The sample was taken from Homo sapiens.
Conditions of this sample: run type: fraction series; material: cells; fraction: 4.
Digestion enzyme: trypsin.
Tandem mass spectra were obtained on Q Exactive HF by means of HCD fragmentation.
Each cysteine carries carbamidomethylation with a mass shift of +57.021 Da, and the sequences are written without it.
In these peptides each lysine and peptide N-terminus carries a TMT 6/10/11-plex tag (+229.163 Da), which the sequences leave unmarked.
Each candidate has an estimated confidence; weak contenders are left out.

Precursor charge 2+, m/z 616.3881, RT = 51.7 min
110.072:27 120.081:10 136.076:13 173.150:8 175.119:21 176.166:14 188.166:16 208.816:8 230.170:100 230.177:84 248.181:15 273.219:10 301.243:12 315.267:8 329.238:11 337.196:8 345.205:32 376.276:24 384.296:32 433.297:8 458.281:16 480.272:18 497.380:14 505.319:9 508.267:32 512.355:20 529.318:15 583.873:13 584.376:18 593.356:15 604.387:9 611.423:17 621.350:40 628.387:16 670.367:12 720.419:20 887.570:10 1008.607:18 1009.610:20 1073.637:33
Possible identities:
- VEAVVEK (probable, 90%)
Calculated monoisotopic mass: 1230.7589 Da
Intensity explained: 26%
Species: Homo sapiens
Stretches of unproven order: none
Peak labels: 230.170 (cleaved tag), 301.243 (a_1), 329.238 (b_1), 376.276 (y_1), 458.281 (b_2), 505.319 (y_2), 529.318 (b_3), 604.387 (y_3), 628.387 (b_4)